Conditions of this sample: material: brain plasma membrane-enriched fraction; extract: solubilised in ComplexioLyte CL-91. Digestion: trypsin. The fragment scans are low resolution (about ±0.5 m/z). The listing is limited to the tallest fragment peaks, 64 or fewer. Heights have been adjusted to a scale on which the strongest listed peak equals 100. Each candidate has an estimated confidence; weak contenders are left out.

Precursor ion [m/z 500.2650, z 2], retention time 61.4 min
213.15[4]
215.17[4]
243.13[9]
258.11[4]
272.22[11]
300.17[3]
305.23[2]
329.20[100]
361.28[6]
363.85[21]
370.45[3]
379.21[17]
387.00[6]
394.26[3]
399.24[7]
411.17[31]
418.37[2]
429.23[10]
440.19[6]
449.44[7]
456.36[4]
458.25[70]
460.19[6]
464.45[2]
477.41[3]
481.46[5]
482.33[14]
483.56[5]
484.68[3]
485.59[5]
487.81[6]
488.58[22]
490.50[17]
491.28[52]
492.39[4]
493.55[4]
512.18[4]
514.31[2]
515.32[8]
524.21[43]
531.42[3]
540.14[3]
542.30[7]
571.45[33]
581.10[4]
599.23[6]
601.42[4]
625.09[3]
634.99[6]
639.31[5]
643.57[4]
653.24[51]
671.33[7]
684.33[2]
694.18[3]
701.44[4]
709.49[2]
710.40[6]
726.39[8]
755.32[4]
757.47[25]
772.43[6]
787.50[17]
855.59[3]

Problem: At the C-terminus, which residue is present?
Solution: Arginine, symbol R.

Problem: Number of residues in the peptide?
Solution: 8 residues in total.

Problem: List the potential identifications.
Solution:
* ELWLEGPR (confidence 99%)

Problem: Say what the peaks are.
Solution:
215.17: a2+
243.13: b2+
272.22: y2+
329.20: y3+
379.21: y6++
411.17: b3-H2O+
429.23: b3+
440.19: y4-H2O+
458.25: y4+
491.28: precursor-H2O++
514.31: a4+
524.21: b4-H2O+
542.30: b4+
571.45: y5+
653.24: b5-H2O+
671.33: b5+
710.40: b6-H2O+
757.47: y6+

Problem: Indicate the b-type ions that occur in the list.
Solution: b2, b3, b4 and b5.

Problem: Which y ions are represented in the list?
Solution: y2, y3, y4, y5 and y6.